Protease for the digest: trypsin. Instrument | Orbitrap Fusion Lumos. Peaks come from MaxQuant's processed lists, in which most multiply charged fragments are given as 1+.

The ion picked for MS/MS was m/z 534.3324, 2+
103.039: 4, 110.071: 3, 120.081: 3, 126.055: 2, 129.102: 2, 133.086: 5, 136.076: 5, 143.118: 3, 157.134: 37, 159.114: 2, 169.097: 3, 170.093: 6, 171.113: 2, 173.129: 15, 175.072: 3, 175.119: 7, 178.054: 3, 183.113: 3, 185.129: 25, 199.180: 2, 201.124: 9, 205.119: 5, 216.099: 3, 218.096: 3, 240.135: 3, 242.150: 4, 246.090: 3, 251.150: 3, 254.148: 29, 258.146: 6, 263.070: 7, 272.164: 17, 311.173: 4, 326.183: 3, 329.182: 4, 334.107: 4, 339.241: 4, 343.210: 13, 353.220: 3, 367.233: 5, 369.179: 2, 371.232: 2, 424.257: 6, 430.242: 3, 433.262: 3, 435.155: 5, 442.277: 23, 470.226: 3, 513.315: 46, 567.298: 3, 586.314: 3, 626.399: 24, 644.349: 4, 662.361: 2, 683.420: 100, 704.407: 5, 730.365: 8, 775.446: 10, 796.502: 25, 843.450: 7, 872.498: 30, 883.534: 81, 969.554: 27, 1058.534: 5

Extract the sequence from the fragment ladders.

The precursor m/z of 534.3324 at charge 2+ translates to a neutral mass of 1066.650 Da.

Reading from the C-terminal end, the y series starts at water plus a proton (19.018):
y1 175.119: +156.101 = R
y3 343.210: +168.091 = a gap (could be A + P, in either order)
y4 442.277: +99.067 = V
y5 513.315: +71.038 = A
y7 683.420: +170.105 = a gap (could be A + V, or G + L/I, in either order)
y9 883.534: +200.114 = a gap (could be L/I + S, or T + V, in either order)
The last y ion falls 184.12 short of MH+, which corresponds to a gap (could be A + L/I, in either order)

b ladder, starting at 1.007 for a proton, read from the N-terminus:
b2 185.129: +184.122 = a gap (could be A + L/I, in either order)
b3 272.164: +87.035 = S
b(n) 796.502: +524.338 = a gap, left open
MH+ - H2O - last b ion: 253.14 = a gap (could be P + R, in either order)

b 272.164 plus y 683.420 differs from the neutral mass plus two protons by 113.08 = L/I
b 796.502 plus y 343.210 differs from the neutral mass plus two protons by 71.05 = A
b 796.502 plus y 175.119 differs from the neutral mass plus two protons by 97.04 = P

From these steps alone: [184.122]SL[170.105]AVAPR. Read L as L or I.

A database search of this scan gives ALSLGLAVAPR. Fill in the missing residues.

The gap of 184.122 is AL, calculated 184.121.
The gap of 170.105 is GL, calculated 170.106.
The whole peptide comes to 1066.650 Da, against 1066.650 measured.

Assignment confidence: very high
Explained peaks:
143.118: internal LG-CO
157.134: a2
169.097: internal AP
171.113: internal LG
173.129: internal LS-CO
175.119: y1
183.113: internal LS-H2O
185.129: b2
201.124: internal LS
240.135: internal SLG-H2O
242.150: internal GLA
254.148: b3-H2O
258.146: internal SLG
272.164: b3
326.183: y3-NH3
343.210: y3
367.233: b4-H2O
371.232: internal LSLG
424.257: b5-H2O
433.262: y9-H2O 2+
442.277: y4
513.315: y5
683.420: y7
796.502: b9
883.534: y9